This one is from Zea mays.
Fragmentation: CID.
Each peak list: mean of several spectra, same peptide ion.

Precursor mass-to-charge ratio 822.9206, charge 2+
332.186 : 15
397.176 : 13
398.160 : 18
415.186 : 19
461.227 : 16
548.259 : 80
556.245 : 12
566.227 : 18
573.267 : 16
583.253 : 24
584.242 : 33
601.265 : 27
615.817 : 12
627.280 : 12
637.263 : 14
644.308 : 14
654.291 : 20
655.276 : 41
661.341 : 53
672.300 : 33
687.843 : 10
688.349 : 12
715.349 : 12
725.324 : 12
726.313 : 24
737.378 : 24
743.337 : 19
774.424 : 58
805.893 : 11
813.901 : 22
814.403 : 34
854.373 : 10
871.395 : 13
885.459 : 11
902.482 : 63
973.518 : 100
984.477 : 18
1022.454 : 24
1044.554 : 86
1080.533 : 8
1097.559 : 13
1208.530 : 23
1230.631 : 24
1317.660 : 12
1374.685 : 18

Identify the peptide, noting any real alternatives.
GNVGSWAAQLISEAGGK, 99%

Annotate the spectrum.
332.186: y4 | 461.227: y5 | 548.259: y6 | 661.341: y7 | 774.424: y8 | 902.482: y9 | 973.518: y10 | 1044.554: y11 | 1230.631: y12 | 615.817: y12^2+ | 1317.660: y13 | 1374.685: y14 | 687.843: y14^2+ | 737.378: y15^2+ | 415.186: b5 | 601.265: b6 | 672.300: b7 | 743.337: b8 | 871.395: b9 | 984.477: b10 | 1097.559: b11 | 885.459: y9-17 | 397.176: b5-18 | 398.160: b5-17 | 583.253: b6-18 | 584.242: b6-17 | 654.291: b7-18 | 655.276: b7-17 | 725.324: b8-18 | 726.313: b8-17 | 854.373: b9-17 | 1080.533: b11-17 | 573.267: a6 | 644.308: a7 | 715.349: a8 | 813.901: parent-18^2+ | 814.403: parent-17^2+ | 688.349: y14^2+ M+1

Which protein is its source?
Glutamate dehydrogenase (GDH1, Q43260), residues 215 to 231.

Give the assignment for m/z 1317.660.
You are looking at y13 at m/z 1317.660, which corresponds to the last 13 residues (SWAAQLISEAGGK), charge 1+.

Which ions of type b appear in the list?
b5, b6, b7, b8, b9, b10 and b11.